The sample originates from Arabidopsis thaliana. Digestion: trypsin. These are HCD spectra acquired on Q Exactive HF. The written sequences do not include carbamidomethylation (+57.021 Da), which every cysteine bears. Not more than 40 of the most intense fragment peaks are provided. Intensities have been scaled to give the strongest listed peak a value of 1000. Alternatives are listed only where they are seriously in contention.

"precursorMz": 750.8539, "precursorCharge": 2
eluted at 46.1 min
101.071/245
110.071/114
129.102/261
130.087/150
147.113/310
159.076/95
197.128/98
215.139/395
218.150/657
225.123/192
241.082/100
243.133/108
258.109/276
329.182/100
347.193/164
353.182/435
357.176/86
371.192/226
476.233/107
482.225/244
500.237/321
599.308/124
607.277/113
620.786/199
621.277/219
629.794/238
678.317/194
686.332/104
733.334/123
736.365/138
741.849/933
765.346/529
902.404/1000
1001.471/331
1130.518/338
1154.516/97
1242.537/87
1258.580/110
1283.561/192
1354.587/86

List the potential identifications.
ELQEVHSAMEEAK
Estimated probability: 99%

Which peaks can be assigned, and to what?
101.07 is imm(Q), 110.07 is imm(H), 129.10 is y1-H2O, 130.09 is y1-NH3, 147.11 is y1, 159.08 is internal SA, 215.14 is a2, 218.15 is y2, 225.12 is b2-H2O, 243.13 is b2, 258.11 is internal QE, 329.18 is y3-H2O, 347.19 is y3, 353.18 is b3-H2O, 357.18 is internal QEV, 371.19 is b3, 476.23 is y4, 482.23 is b4-H2O, 500.24 is b4, 599.31 is b5, 607.28 is y5, 620.79 is y11-H2O(2+), 621.28 is y11-NH3(2+), 629.79 is y11(2+), 678.32 is y6, 686.33 is y12(2+), 736.37 is b6, 741.85 is p-H2O(2+), 765.35 is y7, 902.40 is y8, 1001.47 is y9, 1130.52 is y10, 1154.52 is b10, 1258.58 is y11, 1283.56 is b11, 1354.59 is b12

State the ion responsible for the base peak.
Ion y8 is the peak at m/z 902.404: the last 8 residues (HSAMEEAK), charge 1+.